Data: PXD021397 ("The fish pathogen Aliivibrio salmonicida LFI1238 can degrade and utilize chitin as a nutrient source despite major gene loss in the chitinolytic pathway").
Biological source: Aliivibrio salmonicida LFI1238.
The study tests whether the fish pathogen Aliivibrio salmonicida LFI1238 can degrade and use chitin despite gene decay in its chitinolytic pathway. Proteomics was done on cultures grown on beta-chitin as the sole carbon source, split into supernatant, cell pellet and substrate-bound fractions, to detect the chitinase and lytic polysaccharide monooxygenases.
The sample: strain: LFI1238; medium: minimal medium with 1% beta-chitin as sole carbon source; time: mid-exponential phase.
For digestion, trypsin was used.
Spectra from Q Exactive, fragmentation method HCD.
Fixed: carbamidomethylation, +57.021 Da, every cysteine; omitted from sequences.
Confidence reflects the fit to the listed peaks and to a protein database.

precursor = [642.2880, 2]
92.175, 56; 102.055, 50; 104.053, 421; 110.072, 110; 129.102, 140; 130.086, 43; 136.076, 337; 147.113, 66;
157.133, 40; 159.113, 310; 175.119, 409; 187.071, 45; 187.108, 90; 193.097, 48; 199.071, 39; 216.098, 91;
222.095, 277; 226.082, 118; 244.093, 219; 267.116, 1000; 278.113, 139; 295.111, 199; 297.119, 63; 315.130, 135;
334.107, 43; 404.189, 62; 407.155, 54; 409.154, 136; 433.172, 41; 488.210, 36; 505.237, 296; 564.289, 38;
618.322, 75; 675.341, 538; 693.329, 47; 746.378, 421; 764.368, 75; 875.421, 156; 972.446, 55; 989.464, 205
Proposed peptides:
  MYNEAGITNDR	99%
Elemental formula: C52H82N16O20S; Monoisotopic mass: 1282.5612 Da; Precursor error: +0.2 ppm; Share of listed intensity explained: 78%; Bonds covered: 8 of 10; Organism: Aliivibrio salmonicida; Measured neutral mass: 1282.561 Da
Assignments: a2 = 267.12, y6 = 675.34, imm. M = 104.05, y7 = 746.38, y1 = 175.12, imm. Y = 136.08, y4 = 505.24, internal-NE = 244.09, y9 = 989.46, b2 = 295.11, y8 = 875.42, internal-YN = 278.11, b3 = 409.15, internal-NEA = 315.13, internal-NE-H2O = 226.08, internal-TN = 216.10, y5 = 618.32, internal-NEA-H2O = 297.12, y3 = 404.19, y9-NH3 = 972.45, internal-YNE = 407.16, imm. E = 102.06, y4-NH3 = 488.21